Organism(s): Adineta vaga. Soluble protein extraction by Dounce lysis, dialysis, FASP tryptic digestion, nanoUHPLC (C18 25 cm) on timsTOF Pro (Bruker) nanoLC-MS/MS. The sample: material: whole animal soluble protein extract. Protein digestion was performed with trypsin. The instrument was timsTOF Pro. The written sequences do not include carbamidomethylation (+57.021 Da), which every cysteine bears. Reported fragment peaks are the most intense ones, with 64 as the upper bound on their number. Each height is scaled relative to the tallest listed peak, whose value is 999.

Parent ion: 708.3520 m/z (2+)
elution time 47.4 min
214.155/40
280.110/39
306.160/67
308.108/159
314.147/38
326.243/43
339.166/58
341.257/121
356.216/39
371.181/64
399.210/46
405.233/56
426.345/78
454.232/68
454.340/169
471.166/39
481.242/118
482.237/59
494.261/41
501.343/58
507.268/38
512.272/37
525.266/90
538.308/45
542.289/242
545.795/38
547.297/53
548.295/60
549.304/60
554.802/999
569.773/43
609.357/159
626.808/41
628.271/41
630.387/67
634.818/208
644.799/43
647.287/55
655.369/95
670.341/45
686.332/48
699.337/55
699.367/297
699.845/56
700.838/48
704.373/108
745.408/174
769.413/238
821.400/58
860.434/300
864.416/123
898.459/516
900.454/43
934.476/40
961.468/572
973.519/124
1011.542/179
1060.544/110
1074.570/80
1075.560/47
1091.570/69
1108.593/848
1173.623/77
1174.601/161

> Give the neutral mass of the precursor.
1414.689 Da, obtained as 2 × (m/z − 1.00728).

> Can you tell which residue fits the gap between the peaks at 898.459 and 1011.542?
It works out to 113.083, which fits leucine or isoleucine (L/I) (residue mass 113.084).

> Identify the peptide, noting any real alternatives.
1) FCPIENIHVMR (almost certain)

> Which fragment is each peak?
a2 (280.110), y2 (306.160), b2 (308.108), y3 (405.233), internal PIEN (454.232), y4-NH3 (525.266), y4 (542.289), y9-H2O++ (545.795), y9++ (554.802), y10++ (634.818), b5 (647.287), y5 (655.369), parent-NH3++ (699.845), internal PIENIH (704.373), y6 (769.413), y7 (898.459), y8 (1011.542), y9-NH3 (1091.570), y9 (1108.593)